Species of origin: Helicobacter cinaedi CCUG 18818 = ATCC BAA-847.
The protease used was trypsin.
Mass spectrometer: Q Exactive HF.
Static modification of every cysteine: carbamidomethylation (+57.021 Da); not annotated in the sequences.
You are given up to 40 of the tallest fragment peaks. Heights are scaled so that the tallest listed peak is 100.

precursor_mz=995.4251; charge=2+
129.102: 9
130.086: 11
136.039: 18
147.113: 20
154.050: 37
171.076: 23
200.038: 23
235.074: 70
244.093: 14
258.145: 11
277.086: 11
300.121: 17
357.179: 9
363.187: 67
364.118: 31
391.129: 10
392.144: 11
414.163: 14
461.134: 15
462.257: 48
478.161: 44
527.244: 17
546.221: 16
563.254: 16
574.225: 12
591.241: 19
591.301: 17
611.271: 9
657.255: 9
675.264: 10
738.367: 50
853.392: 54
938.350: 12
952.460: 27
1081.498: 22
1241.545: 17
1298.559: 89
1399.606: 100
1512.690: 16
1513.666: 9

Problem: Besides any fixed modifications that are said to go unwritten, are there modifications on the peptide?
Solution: Yes, it bears oxidation on M2.

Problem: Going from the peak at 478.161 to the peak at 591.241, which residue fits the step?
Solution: Taking the difference yields 113.080, in agreement with leucine or isoleucine (L/I), residue mass 113.084.

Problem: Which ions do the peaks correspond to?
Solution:
147.113 → y1 +K
363.187 → y3 +SE
462.257 → y4 +V
591.301 → y5 +E
738.367 → y6 +F
853.392 → y7 +D
952.460 → y8 +V
1081.498 → y9 +E
1241.545 → y10 +C
1298.559 → y11 +G
1399.606 → y12 +T
1512.690 → y13 +L
235.074 → b2 +SM(+15.99)
364.118 → b3 +E
478.161 → b4 +N
591.241 → b5 +L
129.102 → y1-18
130.086 → y1-17
258.145 → y2-18
171.076 → b2-64
300.121 → b3-64
414.163 → b4-64
461.134 → b4-17
527.244 → b5-64
574.225 → b5-17
675.264 → b6-17
563.254 → a5
244.093 → internal EN
277.086 → internal M(+15.99)E
357.179 → internal ENL
391.129 → internal M(+15.99)EN
392.144 → internal DFE

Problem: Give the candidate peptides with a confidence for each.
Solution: SM(+15.99)ENLTGCEVDFEVSEK (very strong, 99%)

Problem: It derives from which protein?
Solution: 2-amino-4-hydroxy-6-hydroxymethyldihydropteridine pyrophosphokinase (HCCG_01252, A0ABN0BAZ6), residues 33 to 49; number of other genes with the same peptide: 1.

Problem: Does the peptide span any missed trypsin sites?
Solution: There are none.

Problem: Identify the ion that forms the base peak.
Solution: The peak at m/z 1399.606 belongs to y12, i.e. the last 12 residues (TGCEVDFEVSEK), charge 1+.

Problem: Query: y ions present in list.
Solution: y1, y3, y4, y5, y6, y7, y8, y9, y10, y11, y12 and y13.